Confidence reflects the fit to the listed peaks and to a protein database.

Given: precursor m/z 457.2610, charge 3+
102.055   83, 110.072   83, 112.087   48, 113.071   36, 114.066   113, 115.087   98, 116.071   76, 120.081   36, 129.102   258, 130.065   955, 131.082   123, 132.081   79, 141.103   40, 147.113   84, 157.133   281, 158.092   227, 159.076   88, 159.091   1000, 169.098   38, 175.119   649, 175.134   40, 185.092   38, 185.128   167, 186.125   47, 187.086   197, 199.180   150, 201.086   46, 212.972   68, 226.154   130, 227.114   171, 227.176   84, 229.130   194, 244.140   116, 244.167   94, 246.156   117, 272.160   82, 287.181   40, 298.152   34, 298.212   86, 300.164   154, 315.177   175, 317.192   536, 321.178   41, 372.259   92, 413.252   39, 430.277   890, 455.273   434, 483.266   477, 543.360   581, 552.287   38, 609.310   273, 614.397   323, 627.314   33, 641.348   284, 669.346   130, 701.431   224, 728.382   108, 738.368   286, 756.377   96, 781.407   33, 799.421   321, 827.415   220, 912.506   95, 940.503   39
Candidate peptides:
1) SRAPAWSALIAAR [0.99]
Modified residues: none
Monoisotopic mass: 1368.7626 Da
Mass error: -1.1 ppm
Matched intensity: 75%
Backbone bonds with an ion: 10 of 12
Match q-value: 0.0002
Marked peaks:
175.119 → y1
246.156 → y2
317.192 → y3
430.277 → y4
543.360 → y5
614.397 → y6
701.431 → y7
244.140 → b2
315.177 → b3
158.092 → b3^2
483.266 → b5
669.346 → b6
756.377 → b7
827.415 → b8
940.503 → b9
229.130 → y2-NH3
300.164 → y3-NH3
413.252 → y4-NH3
227.114 → b2-NH3
298.152 → b3-NH3
738.368 → b7-H2O
287.181 → a3
455.273 → a5
641.348 → a6
728.382 → a7
799.421 → a8
912.506 → a9
131.082 → int(SA-CO)
141.103 → int(AP-CO)
157.133 → int(AL-CO)
159.076 → int(SA)
169.098 → int(AP)
185.128 → int(AL)
199.180 → int(LI-CO)
227.176 → int(LI)
272.160 → int(SAL)
298.212 → int(ALI)
112.087 → imm(R-NH3)
159.091 → imm(W)

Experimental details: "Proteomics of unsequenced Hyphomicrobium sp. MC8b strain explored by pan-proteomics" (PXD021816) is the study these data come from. The analysed material came from Hyphomicrobium sp. MC8b. Conditions of this sample: strain: MC8b; material: cells; medium: mineral minimal medium; time: exponential phase; genome: PRJEB40967. Digestion was done with trypsin. Mass spectrometer used: Q Exactive HF.